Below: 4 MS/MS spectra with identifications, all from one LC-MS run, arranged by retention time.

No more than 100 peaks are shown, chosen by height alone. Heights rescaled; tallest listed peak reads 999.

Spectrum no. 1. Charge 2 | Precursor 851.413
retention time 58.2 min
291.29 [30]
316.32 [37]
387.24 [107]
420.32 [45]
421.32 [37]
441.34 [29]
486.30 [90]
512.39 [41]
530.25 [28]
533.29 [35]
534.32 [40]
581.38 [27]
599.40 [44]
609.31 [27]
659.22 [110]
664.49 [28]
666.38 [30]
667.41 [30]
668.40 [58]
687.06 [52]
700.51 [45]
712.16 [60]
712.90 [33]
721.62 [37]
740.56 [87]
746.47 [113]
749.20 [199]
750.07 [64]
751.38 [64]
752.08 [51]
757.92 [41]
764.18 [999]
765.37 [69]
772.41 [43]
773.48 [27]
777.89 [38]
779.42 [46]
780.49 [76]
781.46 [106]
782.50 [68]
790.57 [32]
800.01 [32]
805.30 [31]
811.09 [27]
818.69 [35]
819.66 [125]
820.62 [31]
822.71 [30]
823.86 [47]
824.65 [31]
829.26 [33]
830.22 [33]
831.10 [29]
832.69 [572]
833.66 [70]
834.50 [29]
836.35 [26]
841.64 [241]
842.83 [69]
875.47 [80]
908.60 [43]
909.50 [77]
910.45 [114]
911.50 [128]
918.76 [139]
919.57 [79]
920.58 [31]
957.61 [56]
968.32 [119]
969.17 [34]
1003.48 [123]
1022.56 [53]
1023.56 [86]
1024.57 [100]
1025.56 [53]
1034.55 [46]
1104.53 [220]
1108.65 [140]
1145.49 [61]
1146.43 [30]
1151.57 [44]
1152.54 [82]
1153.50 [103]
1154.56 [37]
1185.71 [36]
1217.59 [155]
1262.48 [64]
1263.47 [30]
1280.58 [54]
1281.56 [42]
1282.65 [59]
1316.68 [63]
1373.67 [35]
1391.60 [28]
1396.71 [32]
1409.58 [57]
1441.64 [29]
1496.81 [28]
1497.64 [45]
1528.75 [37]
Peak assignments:
764.18: a6 or y7-NH3
1104.53: b9-NH3
910.45: y8
781.46: y7
782.50: y7 iso1
668.40: y6
1034.55: b8
1185.71: y10
1441.64: y12
664.49: b5
581.38: y5
Possible identities:
1) IM[+15.9949]QQFQELSAEFSK	good, 95%

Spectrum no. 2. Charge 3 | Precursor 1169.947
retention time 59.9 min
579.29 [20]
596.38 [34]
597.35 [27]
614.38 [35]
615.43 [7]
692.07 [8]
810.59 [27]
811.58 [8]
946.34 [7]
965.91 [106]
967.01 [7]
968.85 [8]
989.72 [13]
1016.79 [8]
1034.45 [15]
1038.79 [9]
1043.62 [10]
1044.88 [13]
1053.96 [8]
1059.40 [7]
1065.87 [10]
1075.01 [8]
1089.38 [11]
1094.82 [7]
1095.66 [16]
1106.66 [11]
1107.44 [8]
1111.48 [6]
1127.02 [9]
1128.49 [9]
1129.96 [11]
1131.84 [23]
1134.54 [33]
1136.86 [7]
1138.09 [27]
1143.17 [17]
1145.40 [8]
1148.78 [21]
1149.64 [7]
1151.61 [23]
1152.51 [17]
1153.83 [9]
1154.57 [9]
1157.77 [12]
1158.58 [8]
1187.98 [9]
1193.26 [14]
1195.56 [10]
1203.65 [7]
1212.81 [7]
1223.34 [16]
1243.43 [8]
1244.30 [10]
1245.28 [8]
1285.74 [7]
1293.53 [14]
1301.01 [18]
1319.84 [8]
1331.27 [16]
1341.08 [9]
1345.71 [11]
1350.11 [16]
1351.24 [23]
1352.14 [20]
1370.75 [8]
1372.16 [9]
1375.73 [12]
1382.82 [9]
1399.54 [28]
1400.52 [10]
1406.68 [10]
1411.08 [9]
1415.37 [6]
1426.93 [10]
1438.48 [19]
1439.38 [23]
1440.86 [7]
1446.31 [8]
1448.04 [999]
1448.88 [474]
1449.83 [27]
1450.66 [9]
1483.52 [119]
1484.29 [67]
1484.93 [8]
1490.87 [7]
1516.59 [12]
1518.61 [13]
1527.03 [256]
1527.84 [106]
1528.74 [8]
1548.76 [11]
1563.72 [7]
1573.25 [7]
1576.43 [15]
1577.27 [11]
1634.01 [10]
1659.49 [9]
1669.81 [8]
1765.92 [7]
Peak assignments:
1448.04: y29^2+
1527.03: y31^2+
1483.52: y30^2+
965.91: y29^3+
614.38: b6
596.38: b6-H2O
1399.54: y28^2+
810.59: y8
1148.78: y23-H2O^2+
811.58: y8 iso1
615.43: b6 iso1
Possible identities:
1) IENVSAPPDVTATTSSSSSSLRPANIDLPPSGIVK	good, 90%

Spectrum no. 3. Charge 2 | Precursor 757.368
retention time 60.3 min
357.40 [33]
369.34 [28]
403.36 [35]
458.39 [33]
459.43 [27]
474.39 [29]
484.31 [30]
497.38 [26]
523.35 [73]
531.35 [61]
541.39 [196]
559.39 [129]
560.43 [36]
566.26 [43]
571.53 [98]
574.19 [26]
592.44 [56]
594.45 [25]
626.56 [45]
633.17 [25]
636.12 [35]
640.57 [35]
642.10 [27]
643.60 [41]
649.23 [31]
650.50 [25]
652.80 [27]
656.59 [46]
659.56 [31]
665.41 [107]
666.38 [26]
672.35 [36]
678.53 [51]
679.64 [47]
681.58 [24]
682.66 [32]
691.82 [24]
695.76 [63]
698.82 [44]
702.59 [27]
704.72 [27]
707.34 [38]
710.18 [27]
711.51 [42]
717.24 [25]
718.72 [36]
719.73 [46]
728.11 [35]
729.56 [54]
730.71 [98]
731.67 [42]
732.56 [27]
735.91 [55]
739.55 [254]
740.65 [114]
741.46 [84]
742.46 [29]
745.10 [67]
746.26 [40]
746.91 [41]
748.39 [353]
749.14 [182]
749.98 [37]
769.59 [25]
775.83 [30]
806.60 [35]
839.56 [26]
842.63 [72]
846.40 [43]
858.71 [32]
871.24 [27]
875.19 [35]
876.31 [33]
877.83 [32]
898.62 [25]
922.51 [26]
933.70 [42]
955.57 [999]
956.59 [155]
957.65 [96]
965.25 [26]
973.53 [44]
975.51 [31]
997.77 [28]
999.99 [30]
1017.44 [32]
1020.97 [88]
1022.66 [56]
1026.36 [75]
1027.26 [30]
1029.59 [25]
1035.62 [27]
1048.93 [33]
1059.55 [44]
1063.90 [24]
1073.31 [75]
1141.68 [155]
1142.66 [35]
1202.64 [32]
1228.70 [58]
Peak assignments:
955.57: y7
748.39: p-H2O^2+
541.39: b5-H2O
956.59: y7 iso1
1141.68: y8
559.39: b5
665.41: y10^2+
571.53: y8^2+
531.35: a5
1228.70: y9
729.56: y5
566.26: y4
560.43: b5 iso1
1142.66: y8 iso1
403.36: y3
Possible identities:
1) LATSWPEYYIDR	firm, 99%

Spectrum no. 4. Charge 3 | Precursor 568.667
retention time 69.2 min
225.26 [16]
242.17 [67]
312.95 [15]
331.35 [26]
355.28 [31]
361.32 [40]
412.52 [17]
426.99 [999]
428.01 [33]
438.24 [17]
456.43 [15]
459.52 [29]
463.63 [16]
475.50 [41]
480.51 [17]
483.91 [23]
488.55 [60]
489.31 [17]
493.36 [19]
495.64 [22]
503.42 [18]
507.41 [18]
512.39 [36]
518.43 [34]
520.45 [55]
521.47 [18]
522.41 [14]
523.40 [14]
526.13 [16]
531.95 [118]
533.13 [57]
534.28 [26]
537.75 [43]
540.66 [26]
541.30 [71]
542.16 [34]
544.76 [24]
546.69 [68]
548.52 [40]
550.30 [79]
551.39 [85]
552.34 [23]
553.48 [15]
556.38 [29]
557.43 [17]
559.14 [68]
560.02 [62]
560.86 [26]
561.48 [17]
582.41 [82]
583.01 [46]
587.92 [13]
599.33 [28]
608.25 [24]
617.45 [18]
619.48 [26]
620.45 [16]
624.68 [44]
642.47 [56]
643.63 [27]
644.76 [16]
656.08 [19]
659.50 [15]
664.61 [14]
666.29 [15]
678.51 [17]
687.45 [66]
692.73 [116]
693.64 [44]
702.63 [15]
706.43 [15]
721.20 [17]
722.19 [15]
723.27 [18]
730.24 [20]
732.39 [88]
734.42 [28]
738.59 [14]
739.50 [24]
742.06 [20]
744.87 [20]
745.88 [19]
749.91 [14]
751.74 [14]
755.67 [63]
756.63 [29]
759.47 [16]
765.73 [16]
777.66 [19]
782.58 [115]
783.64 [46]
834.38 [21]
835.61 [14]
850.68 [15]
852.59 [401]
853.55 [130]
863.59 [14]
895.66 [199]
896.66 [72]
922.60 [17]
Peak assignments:
426.99: y8^2+ or b8^2+
852.59: y8 or b8
531.95: y10^2+
582.41: y11^2+
755.67: y7
642.47: b6
756.63: y7 iso1
643.63: b6 iso1
331.35: b3
739.50: b7
Possible identities:
1) IGC[+57.0215]PLTPLPPVSIAIR	firm, 99%

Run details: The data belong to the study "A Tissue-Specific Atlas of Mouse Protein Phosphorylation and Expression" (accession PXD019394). The sample was sourced from Mus musculus. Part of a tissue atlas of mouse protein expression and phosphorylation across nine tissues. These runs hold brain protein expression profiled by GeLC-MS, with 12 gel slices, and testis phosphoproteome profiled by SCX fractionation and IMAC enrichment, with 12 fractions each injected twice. Conditions of this sample: run type: fraction series; material: brain; extract: whole proteome, in-gel tryptic digest; fraction: 4. Proteolysis: trypsin. Instrument: LTQ Orbitrap; fragmentation: CID. MS2 resolution: low (0.5 m/z tolerance).